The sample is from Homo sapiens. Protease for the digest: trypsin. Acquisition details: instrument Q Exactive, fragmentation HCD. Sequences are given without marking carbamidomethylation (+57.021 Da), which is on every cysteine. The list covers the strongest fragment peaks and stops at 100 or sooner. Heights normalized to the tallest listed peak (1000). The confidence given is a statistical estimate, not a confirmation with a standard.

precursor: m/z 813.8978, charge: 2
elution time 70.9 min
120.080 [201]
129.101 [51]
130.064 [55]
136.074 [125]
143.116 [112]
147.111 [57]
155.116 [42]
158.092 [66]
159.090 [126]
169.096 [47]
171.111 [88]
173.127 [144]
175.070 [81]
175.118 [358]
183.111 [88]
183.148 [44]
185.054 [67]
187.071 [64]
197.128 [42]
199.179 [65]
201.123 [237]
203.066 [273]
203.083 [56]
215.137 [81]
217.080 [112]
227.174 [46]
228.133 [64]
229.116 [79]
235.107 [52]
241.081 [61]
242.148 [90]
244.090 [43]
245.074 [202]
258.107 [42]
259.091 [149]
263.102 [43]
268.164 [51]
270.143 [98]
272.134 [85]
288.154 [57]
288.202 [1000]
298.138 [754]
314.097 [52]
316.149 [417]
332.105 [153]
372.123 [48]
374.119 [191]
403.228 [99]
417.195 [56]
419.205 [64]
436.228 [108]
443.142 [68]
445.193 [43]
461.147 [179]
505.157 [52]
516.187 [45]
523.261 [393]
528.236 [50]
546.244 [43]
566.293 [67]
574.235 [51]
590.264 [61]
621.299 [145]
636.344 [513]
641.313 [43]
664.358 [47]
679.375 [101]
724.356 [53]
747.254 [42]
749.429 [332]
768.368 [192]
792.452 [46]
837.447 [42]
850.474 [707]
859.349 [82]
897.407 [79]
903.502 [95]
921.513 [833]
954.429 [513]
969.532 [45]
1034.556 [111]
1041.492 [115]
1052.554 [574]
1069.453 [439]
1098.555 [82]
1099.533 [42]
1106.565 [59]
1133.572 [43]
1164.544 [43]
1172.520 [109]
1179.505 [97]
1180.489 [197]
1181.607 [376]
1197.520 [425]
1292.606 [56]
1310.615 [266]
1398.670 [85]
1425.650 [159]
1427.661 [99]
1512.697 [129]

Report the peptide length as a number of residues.
Residue count: 13.

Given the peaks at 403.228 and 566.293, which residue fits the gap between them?
The interval measures 163.065 and matches tyrosine (Y), residue mass 163.063.

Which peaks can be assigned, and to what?
y1 = 175.118 | y2 = 288.202 | y3 = 403.228 | y4 = 566.293 | y5 = 679.375 | y6 = 792.452 | y8 = 1034.556 | y11 = 1398.670 | b2 = 229.116 | y1-NH3 = 158.092 | a2 = 201.123 | immonium F = 120.080 | immonium Y = 136.074

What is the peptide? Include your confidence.
VEGCFNQLLYDIR (95%)
Apparently also in the isolation window: LSDEEMATILSFNR/2 at m/z 813.40, with b3 = 316.149 | y3 = 436.228 | b4 = 445.193 | y4 = 523.261 | b5 = 574.235 | y5 = 636.344 | y6 = 749.429 | y7 = 850.474 | y8 = 921.513 | y9 = 1052.554 | y13 = 1512.697